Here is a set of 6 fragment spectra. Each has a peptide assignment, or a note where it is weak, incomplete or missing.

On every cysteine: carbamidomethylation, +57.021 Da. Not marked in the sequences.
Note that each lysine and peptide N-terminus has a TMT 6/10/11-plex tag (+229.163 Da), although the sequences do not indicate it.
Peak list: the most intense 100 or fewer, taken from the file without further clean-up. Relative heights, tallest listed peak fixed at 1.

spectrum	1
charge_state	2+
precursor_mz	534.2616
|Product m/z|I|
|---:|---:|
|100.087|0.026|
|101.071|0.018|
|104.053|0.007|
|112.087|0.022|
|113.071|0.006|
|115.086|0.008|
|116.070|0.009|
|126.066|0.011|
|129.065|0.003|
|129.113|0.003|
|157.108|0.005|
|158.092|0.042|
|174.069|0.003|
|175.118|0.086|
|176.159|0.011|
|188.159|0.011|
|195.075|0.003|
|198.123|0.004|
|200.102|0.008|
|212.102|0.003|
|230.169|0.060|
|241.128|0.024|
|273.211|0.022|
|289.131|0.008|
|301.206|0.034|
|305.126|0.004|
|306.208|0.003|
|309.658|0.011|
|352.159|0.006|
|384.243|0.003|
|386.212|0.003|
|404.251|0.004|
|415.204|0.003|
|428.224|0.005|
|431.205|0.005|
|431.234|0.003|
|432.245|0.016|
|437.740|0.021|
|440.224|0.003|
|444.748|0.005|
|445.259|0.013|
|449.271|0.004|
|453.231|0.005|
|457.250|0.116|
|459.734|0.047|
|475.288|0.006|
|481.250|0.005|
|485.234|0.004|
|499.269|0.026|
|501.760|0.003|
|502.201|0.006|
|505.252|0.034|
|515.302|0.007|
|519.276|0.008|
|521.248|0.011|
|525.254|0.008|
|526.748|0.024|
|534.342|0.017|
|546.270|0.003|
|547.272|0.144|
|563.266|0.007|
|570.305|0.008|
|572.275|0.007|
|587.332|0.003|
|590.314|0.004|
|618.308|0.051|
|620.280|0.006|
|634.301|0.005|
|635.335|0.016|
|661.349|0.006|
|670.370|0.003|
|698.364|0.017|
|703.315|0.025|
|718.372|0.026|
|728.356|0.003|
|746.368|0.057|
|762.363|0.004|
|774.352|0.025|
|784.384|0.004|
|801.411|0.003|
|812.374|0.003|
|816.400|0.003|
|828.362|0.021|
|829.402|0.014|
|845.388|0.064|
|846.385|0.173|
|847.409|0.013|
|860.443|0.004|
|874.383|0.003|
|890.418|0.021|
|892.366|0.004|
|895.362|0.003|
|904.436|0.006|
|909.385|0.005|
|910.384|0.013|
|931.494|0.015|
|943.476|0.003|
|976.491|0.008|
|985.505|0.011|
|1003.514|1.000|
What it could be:
1) AMDAQM(ox)R [98%]
Theoretical neutral mass: 1066.5102 Da; Neutral mass: 1066.509 Da
Matched peaks:
* 101.071 = Q immonium
* 104.053 = M immonium
* 112.087 = R-NH3 immonium
* 129.113 = R immonium
* 157.108 = y_1-H2O
* 158.092 = y_1-NH3
* 175.118 = y_1
* 230.169 = cleaved tag
* 273.211 = a_1
* 301.206 = b_1
* 305.126 = y_2-NH3
* 386.212 = y_3-CH4SO
* 404.251 = a_2
* 432.245 = b_2
* 457.250 = y_4-CH4SO
* 519.276 = a_3
* 521.248 = y_4
* 525.254 = parent-H2O^2
* 547.272 = b_3
* 572.275 = y_5-CH4SO
* 590.314 = a_4
* 618.308 = b_4
* 703.315 = y_6-CH4SO
* 718.372 = a_5
* 728.356 = b_5-H2O
* 746.368 = b_5
* 829.402 = b_6-CH4SO

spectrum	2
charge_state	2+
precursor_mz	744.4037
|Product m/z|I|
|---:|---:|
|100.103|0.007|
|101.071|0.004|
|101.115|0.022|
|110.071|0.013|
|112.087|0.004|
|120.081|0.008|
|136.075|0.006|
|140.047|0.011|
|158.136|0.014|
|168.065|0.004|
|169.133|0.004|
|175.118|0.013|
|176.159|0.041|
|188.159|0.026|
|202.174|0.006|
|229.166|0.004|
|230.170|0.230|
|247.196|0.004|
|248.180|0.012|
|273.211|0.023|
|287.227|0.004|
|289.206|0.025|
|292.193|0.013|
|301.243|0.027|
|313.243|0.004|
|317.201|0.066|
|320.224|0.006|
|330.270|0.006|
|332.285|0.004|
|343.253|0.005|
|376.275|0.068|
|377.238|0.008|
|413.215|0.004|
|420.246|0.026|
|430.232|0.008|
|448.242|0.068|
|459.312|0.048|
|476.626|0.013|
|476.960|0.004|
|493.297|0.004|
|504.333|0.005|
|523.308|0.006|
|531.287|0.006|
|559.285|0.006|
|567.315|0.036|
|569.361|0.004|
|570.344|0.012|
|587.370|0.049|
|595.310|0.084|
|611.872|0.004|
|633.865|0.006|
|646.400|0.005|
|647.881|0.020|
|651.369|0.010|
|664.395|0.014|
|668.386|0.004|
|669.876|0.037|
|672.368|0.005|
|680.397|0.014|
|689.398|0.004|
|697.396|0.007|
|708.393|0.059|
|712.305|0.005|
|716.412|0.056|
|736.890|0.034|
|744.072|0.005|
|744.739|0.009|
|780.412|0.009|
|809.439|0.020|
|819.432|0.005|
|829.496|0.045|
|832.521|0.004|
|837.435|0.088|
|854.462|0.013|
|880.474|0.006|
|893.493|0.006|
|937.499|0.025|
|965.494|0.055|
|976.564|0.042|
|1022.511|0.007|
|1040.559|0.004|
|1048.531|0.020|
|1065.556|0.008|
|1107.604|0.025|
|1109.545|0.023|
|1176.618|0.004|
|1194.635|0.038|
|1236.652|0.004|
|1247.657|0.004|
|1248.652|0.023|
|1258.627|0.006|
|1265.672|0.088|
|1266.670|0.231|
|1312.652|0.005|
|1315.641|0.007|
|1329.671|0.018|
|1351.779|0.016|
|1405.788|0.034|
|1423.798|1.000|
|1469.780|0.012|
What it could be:
1) SMFLEQM(ox)K [99%]
Theoretical neutral mass: 1486.7930 Da; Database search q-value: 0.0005; Neutral mass: 1486.793 Da
Matched peaks:
* 101.071 = Q immonium
* 120.081 = F immonium
* 230.170 = cleaved tag
* 289.206 = a_1
* 317.201 = b_1
* 376.275 = y_1
* 420.246 = a_2
* 430.232 = b_2-H2O
* 448.242 = b_2
* 459.312 = y_2-CH4SO
* 523.308 = y_2
* 567.315 = a_3
* 587.370 = y_3-CH4SO
* 595.310 = b_3
* 651.369 = y_3
* 680.397 = a_4
* 708.393 = b_4
* 716.412 = y_4-CH4SO
* 780.412 = y_4
* 809.439 = a_5
* 819.432 = b_5-H2O
* 829.496 = y_5-CH4SO
* 837.435 = b_5
* 893.493 = y_5
* 937.499 = a_6
* 965.494 = b_6
* 976.564 = y_6-CH4SO
* 1040.559 = y_6
* 1048.531 = b_7-CH4SO
* 1107.604 = y_7-CH4SO

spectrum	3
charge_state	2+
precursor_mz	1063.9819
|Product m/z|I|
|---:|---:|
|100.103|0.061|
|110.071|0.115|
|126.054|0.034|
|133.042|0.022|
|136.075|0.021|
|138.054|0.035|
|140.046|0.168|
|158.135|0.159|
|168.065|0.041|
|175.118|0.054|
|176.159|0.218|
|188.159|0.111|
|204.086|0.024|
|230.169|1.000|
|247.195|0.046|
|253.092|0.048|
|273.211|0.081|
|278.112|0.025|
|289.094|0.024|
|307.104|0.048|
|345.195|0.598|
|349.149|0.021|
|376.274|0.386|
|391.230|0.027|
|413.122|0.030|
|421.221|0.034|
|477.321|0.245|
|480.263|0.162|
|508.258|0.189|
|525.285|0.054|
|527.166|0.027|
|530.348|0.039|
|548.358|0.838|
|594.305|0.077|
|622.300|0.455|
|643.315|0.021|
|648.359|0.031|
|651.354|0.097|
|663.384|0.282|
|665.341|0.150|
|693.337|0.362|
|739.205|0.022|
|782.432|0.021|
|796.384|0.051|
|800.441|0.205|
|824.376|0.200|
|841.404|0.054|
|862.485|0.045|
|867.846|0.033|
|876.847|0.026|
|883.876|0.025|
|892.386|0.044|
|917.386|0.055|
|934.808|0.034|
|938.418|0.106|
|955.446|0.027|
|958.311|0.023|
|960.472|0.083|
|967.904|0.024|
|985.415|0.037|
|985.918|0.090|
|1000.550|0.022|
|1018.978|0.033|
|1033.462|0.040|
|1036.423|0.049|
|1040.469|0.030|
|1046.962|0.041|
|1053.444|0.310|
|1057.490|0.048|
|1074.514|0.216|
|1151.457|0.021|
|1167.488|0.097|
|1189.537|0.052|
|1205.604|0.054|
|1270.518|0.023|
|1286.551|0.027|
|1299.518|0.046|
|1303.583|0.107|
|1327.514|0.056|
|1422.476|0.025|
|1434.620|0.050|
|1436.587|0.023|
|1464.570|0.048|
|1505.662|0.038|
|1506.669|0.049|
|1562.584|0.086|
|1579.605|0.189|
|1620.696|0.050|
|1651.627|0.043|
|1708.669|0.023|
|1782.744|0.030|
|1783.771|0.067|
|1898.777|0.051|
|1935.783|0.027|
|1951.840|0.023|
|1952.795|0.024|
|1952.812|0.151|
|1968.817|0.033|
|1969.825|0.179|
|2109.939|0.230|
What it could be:
1) DYNAMNDNCHDATK [99%]
Theoretical neutral mass: 2125.9563 Da; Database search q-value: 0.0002; Neutral mass: 2125.949 Da
Matched peaks:
* 110.071 = H immonium
* 133.042 = C(cam) immonium
* 136.075 = Y immonium
* 230.169 = cleaved tag
* 253.092 = int. HD
* 278.112 = int. YN
* 345.195 = b_1
* 349.149 = int. YNA
* 376.274 = y_1
* 413.122 = int. CHD
* 477.321 = y_2
* 480.263 = a_2
* 508.258 = b_2
* 527.166 = int. DNCH
* 530.348 = y_3-H2O
* 548.358 = y_3
* 594.305 = a_3
* 622.300 = b_3
* 663.384 = y_4
* 665.341 = a_4
* 693.337 = b_4
* 782.432 = y_5-H2O
* 796.384 = a_5
* 800.441 = y_5
* 824.376 = b_5
* 938.418 = b_6
* 960.472 = y_6
* 1036.423 = b_7-NH3
* 1053.444 = b_7
* 1057.490 = y_7-NH3
* 1074.514 = y_7
* 1167.488 = b_8
* 1189.537 = y_8
* 1286.551 = y_9-NH3
* 1299.518 = a_9
* 1303.583 = y_9
* 1327.514 = b_9
* 1434.620 = y_10
* 1436.587 = a_10
* 1464.570 = b_10
* 1505.662 = y_11
* 1506.669 = y_11+i
* 1562.584 = b_11-NH3
* 1579.605 = b_11

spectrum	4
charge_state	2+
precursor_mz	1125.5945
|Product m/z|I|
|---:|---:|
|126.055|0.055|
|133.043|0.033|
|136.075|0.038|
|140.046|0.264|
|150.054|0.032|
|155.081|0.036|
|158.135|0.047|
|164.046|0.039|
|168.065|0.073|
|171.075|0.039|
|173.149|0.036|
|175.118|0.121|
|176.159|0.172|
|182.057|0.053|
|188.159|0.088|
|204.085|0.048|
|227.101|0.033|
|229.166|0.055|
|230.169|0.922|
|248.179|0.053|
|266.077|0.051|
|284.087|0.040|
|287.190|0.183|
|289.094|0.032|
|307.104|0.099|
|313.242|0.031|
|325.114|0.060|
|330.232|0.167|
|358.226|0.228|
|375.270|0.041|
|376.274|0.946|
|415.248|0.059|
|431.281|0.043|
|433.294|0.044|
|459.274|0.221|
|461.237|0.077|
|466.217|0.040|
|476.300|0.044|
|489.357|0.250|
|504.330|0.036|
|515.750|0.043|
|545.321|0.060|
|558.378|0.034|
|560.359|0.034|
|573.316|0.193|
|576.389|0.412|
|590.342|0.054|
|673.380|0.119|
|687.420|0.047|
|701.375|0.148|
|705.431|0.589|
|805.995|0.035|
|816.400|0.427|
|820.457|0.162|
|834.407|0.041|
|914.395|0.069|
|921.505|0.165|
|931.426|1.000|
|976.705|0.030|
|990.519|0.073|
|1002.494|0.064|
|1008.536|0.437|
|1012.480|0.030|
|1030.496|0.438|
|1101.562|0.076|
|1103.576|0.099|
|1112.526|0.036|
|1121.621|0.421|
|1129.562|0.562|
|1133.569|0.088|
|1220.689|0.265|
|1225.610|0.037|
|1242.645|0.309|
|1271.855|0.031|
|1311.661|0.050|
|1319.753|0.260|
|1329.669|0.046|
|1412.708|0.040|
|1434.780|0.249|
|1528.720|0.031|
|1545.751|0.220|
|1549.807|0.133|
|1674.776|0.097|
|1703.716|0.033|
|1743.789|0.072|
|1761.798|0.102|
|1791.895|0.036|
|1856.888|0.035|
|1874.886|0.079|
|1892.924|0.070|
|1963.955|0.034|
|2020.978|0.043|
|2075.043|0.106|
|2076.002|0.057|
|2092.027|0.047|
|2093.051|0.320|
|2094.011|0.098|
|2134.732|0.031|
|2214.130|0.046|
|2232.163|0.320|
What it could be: no confident match
Neutral mass: 2249.174 Da

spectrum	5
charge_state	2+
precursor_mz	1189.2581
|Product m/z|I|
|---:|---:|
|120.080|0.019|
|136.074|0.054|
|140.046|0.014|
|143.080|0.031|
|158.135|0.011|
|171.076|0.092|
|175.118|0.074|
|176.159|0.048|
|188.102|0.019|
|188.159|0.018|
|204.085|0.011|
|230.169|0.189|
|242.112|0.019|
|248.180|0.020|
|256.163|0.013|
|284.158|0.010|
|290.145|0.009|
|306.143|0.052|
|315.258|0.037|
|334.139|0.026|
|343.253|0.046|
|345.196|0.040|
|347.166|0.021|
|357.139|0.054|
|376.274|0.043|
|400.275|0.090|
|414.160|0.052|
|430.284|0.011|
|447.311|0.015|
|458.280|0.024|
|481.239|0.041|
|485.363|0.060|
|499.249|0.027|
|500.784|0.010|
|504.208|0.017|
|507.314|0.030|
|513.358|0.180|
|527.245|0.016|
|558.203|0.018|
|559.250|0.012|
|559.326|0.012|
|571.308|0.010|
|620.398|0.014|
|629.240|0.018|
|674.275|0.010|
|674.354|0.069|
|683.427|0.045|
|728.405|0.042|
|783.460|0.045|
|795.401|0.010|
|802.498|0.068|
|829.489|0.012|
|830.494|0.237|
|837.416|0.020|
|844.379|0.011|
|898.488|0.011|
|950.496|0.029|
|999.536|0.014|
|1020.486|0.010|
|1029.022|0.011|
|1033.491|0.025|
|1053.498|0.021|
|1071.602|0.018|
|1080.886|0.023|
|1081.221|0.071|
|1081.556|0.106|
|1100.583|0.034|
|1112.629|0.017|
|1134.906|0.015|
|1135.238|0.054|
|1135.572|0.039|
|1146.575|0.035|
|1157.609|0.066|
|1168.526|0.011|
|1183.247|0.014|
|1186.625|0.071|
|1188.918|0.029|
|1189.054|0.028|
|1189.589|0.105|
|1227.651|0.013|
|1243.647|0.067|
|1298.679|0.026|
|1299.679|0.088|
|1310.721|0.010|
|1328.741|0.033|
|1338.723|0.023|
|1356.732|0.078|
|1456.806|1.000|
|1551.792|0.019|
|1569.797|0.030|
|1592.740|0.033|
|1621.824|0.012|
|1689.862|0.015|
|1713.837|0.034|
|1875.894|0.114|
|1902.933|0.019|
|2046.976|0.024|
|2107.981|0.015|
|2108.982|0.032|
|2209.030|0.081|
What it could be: unknown
Neutral mass: 2376.502 Da

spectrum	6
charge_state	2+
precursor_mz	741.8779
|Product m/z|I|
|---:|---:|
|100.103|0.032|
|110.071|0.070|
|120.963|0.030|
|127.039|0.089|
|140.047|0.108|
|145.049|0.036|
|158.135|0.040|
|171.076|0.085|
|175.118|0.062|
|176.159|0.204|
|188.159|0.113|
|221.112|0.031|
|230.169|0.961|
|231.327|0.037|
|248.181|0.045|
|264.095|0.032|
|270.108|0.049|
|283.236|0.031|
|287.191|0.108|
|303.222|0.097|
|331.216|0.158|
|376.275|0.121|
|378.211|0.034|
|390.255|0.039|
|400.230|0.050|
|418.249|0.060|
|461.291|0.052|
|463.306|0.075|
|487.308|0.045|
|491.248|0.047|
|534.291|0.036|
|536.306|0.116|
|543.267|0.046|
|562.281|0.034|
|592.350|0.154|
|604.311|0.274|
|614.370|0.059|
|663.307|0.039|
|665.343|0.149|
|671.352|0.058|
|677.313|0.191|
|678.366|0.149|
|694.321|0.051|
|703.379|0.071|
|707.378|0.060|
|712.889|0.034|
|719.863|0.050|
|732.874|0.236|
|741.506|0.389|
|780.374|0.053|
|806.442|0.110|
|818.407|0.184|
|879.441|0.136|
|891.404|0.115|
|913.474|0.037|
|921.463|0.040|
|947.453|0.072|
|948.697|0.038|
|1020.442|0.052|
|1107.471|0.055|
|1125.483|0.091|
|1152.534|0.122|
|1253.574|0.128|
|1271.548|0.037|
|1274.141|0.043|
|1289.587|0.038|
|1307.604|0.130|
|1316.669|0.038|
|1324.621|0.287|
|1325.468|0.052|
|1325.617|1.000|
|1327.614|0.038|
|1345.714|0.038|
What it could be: unidentified
Neutral mass: 1481.741 Da

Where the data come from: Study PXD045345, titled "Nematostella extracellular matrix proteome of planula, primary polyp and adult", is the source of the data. Organism of origin: Nematostella vectensis. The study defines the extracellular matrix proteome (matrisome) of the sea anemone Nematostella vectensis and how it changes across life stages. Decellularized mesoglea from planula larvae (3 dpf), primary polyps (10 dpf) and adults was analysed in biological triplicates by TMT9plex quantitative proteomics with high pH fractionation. Enzyme used for proteolysis: trypsin. Spectra from Q Exactive.